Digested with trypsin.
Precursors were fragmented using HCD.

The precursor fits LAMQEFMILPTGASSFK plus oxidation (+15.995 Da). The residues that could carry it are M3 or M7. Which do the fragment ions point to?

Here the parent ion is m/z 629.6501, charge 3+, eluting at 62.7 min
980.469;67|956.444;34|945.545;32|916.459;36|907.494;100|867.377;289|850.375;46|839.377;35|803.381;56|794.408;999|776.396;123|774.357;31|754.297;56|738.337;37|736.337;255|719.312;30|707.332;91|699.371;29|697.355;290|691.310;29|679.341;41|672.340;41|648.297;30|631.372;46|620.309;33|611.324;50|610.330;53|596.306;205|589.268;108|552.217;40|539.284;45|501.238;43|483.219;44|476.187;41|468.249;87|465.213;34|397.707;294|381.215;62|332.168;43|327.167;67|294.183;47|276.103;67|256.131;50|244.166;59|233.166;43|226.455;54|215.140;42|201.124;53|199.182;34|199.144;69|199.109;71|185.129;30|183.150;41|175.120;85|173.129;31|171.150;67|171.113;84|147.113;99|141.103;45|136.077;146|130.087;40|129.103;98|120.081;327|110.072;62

Site: M3. Peptide: LAM(ox)QEFMILPTGASSFK. Placement on M3 fits b3 at 332.168, b5 at 589.268 and b6 at 736.337; placement on M7 does not.

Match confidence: high, 99%
Peak identities:
  147.11 y1
  294.18 y2
  381.22 y3
  468.25 y4
  539.28 y5
  596.31 y6
  697.36 y7
  794.41 y8
  397.71 y8++
  907.49 y9
  185.13 b2
  332.17 b3
  589.27 b5
  736.34 b6
  867.38 b7
  980.47 b8
  129.10 y1-H2O
  130.09 y1-NH3
  679.34 y7-H2O
  776.40 y8-H2O
  672.34 b6-CH4SO
  719.31 b6-NH3
  803.38 b7-CH4SO
  916.46 b8-CH4SO
  171.11 internal PT-CO
  199.11 internal PT
  256.13 internal PTG
  276.10 internal M(ox)Q
  327.17 internal PTGA
  476.19 internal AM(ox)QE
  552.22 internal M(ox)QEF
  120.08 Imm-F